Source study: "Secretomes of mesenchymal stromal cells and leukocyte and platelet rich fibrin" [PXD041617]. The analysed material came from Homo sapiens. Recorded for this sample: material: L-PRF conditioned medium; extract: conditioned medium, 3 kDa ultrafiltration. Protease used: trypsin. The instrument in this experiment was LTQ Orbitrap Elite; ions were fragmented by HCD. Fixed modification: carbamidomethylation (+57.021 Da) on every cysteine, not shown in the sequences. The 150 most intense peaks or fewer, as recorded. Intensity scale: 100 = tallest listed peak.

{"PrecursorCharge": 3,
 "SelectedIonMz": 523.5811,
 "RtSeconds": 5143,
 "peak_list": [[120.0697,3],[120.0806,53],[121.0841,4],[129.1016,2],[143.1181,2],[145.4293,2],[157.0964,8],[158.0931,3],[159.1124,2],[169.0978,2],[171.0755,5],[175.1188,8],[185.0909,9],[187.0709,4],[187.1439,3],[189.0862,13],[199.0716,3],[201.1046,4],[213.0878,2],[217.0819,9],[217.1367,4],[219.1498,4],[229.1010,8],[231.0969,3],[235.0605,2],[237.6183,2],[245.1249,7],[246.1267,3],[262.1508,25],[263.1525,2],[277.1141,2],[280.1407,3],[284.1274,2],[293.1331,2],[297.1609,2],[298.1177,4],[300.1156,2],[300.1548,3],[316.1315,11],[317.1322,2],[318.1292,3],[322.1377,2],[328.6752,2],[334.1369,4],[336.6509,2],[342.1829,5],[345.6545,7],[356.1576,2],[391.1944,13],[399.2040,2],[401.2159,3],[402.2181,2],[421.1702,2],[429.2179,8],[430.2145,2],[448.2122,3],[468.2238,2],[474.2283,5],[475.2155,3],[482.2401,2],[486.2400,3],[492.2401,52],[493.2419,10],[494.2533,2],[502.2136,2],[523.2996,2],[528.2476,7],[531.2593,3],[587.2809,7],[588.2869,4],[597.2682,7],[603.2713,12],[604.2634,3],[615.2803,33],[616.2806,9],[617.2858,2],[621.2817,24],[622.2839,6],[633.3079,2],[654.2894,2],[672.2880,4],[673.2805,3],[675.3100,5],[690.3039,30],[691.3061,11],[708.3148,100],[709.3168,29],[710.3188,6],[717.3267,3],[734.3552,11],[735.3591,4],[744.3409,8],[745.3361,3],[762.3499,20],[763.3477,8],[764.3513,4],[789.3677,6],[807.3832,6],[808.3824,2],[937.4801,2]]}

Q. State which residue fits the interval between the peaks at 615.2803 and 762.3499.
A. The observed gap, 147.0696, agrees with the residue mass of phenylalanine (F), 147.0684.

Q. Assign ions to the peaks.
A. 708.3148 y6, 120.0806 Imm-F, 492.2401 y4, 615.2803 b6, 690.3039 y6-18, 709.3168 y6 iso1, 262.1508 y2, 621.2817 y5, 762.3499 b7, 391.1944 y3, 189.0862 internal-SE-28, 603.2713 y5-18, 316.1315 b3, 691.3061 y6-18 iso1, 734.3552 a7, 493.2419 y4 iso1, 616.2806 b6 iso1, 185.0909 b2, 217.0819 internal-SE, 229.1010 internal-PM, 744.3409 b7-18, 175.1188 y1, 429.2179 b4, 157.0964 a2, 763.3477 b7 iso1, 345.6545 y6-18(2+), 245.1249 y2-17, 587.2809 a6, 528.2476 internal-PMLGE, 597.2682 b6-18, 807.3832 y7, 622.2839 y5 iso1, 710.3188 y6 iso2, 789.3677 y7-18, 342.1829 internal-PML, 474.2283 y4-18, 201.1046 internal-PM-28, 588.2869 a6 iso1, 735.3591 a7 iso1, 121.0841 Imm-F iso1, 298.1177 b3-18, 334.1369 internal-GEF, 764.3513 b7 iso2, 187.0709 internal-GE, 300.1548 internal-LGE, 199.0716 internal-SE-18, 486.2400 b5, 604.2634 y5-17, 231.0969 internal-ET, 318.1292 internal-SET, 475.2155 y4-17, 246.1267 y2-17 iso1, 158.0931 y1-17, 468.2238 b5-18, 213.0878 internal-ET-18, 808.3824 y7 iso1, 237.6183 y4-18(2+), 263.1525 y2 iso1, 617.2858 b6 iso2, 399.2040 internal-PMLG, 317.1322 b3 iso1

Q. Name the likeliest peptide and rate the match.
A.
1. SPMLGEFVSETESR [secure, 99%]

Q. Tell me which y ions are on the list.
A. y1, y2, y3, y4, y5, y6 and y7.

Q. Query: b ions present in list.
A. b2, b3, b4, b5, b6 and b7.

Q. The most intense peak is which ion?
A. m/z 708.3148 is y6: the last 6 residues (SETESR), charge 1+.

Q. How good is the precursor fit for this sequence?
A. That is an error of +1.7 ppm, since the calculated m/z is 523.5802.